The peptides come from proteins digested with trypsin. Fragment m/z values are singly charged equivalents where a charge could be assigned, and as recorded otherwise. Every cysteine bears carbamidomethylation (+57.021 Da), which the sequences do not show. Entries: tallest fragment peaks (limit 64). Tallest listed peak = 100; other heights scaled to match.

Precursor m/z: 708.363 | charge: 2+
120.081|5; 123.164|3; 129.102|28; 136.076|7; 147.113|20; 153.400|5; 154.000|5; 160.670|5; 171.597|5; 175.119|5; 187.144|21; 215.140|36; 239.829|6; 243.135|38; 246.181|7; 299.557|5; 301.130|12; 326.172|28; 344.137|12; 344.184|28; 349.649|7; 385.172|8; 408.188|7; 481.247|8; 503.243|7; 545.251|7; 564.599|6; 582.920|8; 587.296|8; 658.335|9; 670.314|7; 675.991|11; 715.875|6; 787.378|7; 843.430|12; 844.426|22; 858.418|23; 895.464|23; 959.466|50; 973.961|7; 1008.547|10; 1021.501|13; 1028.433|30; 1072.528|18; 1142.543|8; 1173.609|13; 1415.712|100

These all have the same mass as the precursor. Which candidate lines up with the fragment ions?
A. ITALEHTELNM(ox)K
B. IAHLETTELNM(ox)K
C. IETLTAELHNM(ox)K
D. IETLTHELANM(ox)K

Option C: IETLTAELHNM(ox)K.

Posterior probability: 0.99
Peak annotations:
147.113: y1
408.188: y3
545.251: y4
658.335: y5
787.378: y6
858.418: y7
959.466: y8
1072.528: y9
1173.609: y10
587.296: y10++
243.135: b2
344.184: b3
1008.547: b9
129.102: y1-H2O
895.464: y8-CH4SO
326.172: b3-H2O
215.140: a2